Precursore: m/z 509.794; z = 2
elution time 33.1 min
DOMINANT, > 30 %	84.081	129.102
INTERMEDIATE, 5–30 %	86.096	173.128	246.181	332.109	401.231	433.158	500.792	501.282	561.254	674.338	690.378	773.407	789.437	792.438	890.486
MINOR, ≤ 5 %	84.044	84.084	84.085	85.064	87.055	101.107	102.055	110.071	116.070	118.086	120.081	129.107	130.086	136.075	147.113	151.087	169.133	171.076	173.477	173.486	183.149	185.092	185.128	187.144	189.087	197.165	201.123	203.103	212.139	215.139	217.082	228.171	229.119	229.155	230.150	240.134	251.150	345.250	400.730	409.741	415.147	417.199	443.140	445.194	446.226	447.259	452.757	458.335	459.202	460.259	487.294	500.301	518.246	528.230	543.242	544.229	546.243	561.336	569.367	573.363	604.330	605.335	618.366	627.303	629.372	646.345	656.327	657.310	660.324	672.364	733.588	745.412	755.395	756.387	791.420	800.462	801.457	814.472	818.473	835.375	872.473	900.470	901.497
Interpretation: KTTDDIVKV - 99%
Theoretical neutral mass: 1017.5706 Da | Source protein: Rab-like protein 6 (RABL6, Q3YEC7) | Observed mass: 1017.573 Da | Order not fixed by the main ion series: T3-D4
Peaks accounted for: immonium K-NH3 = 84.081, immonium L/I = 86.096, a1+ = 101.107, y1+ = 118.086, b2-H2O+ = 212.139, y2-H2O+ = 228.171, y2-NH3+ = 229.155, b2+ = 230.150, y2+ = 246.181, internal TDD = 332.109, y3+ = 345.250, internal TTDD = 433.158, internal TDDI = 445.194, b4+ = 446.226, y4+ = 458.335, parent-H2O++ = 500.792, parent-NH3++ = 501.282, b5-H2O+ = 543.242, b5-NH3+ = 544.229, b5+ = 561.254, y5+ = 573.363, a6+ = 646.345, b6-H2O+ = 656.327, b6-NH3+ = 657.310, b6+ = 674.338, a7+ = 745.412, b7-H2O+ = 755.395, b7-NH3+ = 756.387, b7+ = 773.407, y7+ = 789.437, y8-H2O+ = 872.473, y8+ = 890.486, b8+ = 901.497

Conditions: This one is from Homo sapiens. The sample: run type: fraction series; strain: SK-N-MC expressing HLA-A*02:01; material: cells; health: Ewing sarcoma; treatment: interferon gamma; dose: 100 IU/mL; time: 24 h; extract: HLA class I peptides (bb7.2 immunoprecipitation); fraction: 4. Sample preparation did not include digestion with a protease. Acquired on Orbitrap Fusion with HCD.